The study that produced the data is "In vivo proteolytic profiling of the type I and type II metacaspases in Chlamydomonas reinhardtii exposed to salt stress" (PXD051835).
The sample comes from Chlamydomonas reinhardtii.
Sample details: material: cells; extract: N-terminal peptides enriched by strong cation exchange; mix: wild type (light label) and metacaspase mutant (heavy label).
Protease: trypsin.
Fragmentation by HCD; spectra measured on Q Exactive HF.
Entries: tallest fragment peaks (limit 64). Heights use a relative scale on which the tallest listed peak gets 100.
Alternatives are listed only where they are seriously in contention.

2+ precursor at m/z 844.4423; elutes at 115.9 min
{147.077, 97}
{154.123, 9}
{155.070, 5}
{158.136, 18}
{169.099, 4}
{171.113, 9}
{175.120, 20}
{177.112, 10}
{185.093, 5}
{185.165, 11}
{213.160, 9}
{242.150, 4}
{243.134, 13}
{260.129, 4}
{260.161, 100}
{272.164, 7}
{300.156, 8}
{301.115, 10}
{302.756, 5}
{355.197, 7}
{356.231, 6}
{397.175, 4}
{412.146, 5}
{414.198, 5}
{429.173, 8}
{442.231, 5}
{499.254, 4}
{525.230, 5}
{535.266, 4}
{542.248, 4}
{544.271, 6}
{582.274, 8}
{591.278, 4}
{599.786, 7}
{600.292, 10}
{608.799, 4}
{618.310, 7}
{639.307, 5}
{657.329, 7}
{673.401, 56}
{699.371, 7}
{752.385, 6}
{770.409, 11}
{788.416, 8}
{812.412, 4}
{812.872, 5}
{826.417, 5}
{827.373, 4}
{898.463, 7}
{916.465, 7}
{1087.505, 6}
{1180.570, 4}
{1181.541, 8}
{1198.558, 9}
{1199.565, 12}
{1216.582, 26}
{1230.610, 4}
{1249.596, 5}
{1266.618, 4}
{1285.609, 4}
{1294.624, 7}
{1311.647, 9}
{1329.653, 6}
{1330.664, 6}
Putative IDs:
1. VATTSGTGLQNGELVLQ - 0.99
Modifications: none; Formula: C71H122N20O27; Share of listed intensity explained: 54%; Cleavages seen: 7 of 16; Protein: Uridine diphosphate glucose pyrophosphatase NUDT14 (CHLRE_11g467524v5, A0A2K3D761); Position in protein: 243-259; Observed mass: 1686.870 Da; Stretches of unproven order: V1-A2, T4-T7, G8-L9, Q10-E13, L14-V15
Fragment ions: 147.077: y1+ | 260.161: y2+ | 171.113: b2+ | 272.164: b3+ | 618.310: b7+ | 788.416: b9+ | 1216.582: b13+ | 242.150: y2-H2O+ | 243.134: y2-NH3+ | 355.197: b4-H2O+ | 442.231: b5-H2O+ | 499.254: b6-H2O+ | 770.409: b9-H2O+ | 898.463: b10-H2O+ | 1199.565: b13-NH3+ | 1311.647: b14-H2O+ | 185.165: internal-LV-CO | 213.160: internal-LV | 300.156: internal-GEL | 301.115: internal-NGE | 414.198: internal-NGEL | 429.173: internal-QNGE